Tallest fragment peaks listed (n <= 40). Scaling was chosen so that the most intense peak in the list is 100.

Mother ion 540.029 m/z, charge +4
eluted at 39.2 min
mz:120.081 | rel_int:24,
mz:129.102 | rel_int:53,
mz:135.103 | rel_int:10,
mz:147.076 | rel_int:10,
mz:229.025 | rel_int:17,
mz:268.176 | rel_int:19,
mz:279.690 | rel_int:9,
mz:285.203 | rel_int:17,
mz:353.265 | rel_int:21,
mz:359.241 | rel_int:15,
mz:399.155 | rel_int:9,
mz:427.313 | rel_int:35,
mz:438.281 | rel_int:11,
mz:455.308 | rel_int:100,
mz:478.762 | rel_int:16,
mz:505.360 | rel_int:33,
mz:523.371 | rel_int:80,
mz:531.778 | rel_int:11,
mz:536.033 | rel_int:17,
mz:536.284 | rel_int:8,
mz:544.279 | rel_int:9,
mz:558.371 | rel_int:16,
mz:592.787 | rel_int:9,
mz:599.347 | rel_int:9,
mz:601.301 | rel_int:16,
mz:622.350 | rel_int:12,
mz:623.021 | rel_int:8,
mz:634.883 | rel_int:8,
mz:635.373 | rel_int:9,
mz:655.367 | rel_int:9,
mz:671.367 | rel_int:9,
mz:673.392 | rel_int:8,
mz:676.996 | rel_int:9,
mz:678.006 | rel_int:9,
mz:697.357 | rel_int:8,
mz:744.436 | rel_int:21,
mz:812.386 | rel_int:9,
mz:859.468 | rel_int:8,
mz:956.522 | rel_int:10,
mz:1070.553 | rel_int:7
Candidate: KGTVRPAN[+0.9840]DFNPDADAKALR
Probability correct: 0.70
Runners-up: KGTVRPANDFN[+0.9840]PDADAKALR (confidence 0.05); something else (confidence 0.25)
Peak annotations, assuming the first: imm. F 120.081, y_5^2+ 279.690, y_3 359.241, y_9^2+ 478.762, b_10^2+ 544.279, y_5 558.371, b_11-NH3^2+ 592.787, b_11^2+ 601.301, y_6 673.392, y_19^3+ 676.996, y_7 744.436, y_8 859.468, y_9 956.522, y_10 1070.553

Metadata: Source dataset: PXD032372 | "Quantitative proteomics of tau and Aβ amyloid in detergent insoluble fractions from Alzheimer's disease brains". The sample was obtained from Homo sapiens. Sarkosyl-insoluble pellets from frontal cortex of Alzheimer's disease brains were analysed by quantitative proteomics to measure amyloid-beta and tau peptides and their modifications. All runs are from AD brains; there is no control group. The sample: material: frontal cortex; clinical group: Alzheimer's disease. Proteolytic enzyme: Lys-N. Precursors were fragmented using HCD; instrument: Orbitrap Eclipse.